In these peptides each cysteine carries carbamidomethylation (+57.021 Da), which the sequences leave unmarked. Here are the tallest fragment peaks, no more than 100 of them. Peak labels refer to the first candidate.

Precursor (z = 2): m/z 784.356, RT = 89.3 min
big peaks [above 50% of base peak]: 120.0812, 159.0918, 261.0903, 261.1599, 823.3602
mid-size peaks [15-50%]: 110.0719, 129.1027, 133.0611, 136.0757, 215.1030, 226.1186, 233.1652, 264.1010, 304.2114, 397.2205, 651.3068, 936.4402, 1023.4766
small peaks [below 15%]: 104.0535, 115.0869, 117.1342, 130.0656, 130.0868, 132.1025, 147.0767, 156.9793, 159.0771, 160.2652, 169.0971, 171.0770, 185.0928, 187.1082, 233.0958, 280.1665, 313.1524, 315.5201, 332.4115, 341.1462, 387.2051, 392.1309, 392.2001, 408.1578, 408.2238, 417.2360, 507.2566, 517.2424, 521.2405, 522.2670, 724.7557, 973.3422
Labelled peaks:
y2 +NK: 261.1599
y3 +F: 408.2238
y4 +N: 522.2670
y5 +E: 651.3068
y7 +GD: 823.3602
y8 +I: 936.4402
y9 +S: 1023.4766
b2 +VD: 215.1030
y1-H2O: 129.1027
y1-NH3: 130.0868
b4-H2O: 341.1462
a2: 187.1082
internal WSI: 387.2051
Imm-F: 120.0812
Imm-W: 159.0918
Candidate sequences: {"VDGSWSIGDENFNK": "near certain"}
Calculated monoisotopic mass: 1566.6951 Da; Bond coverage: 8 of 13; From protein: Collagen alpha-1(XIV) chain (COL14A1, Q05707); Residues: 1037-1050; Taxon: Homo sapiens

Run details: The sample was sourced from Homo sapiens. Sample details: material: brain microvessels; extract: tryptic peptides (FASP). The digesting enzyme was trypsin. The peptide ions were fragmented by HCD; the mass spectrometer was Q Exactive HF.